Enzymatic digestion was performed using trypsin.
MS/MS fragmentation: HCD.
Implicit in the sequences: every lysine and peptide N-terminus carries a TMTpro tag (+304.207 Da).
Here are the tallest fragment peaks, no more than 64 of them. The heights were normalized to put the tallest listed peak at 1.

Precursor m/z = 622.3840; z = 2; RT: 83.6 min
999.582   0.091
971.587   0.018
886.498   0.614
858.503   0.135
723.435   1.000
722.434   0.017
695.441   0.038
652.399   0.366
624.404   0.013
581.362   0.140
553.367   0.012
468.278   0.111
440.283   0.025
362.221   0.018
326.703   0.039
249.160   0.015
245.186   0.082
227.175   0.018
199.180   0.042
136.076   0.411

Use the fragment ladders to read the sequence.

Precursor at m/z 622.3840 and 2+, hence neutral mass 1242.753 Da.

With a proton (1.007) as the starting point, the b ladder from the N-terminus reads:
b1 468.278: +467.271 = Y with the terminal +304.21
b2 581.362: +113.084 = L/I
b3 652.399: +71.037 = A
b4 723.435: +71.036 = A
b5 886.498: +163.063 = Y
b6 999.582: +113.084 = L/I
Last b ion to whole peptide (MH+, less water): 226.17 = tentatively L/I + L/I

So far the sequence reads YLAAYL(226.17 Da), with masses in place of the unread parts. Each L may be isoleucine.

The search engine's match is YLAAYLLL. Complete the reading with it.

226.17 = LL (calculated 226.168)
The whole peptide comes to 1242.755 Da, against 1242.753 measured.

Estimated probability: 0.99
Peak labels:
Imm-Y	136.08
y2-H2O	227.18
y2	245.19
a1	440.28
b1	468.28
a2	553.37
b2	581.36
a3	624.40
b3	652.40
a4	695.44
b4	723.44
a5	858.50
b5	886.50
a6	971.59
b6	999.58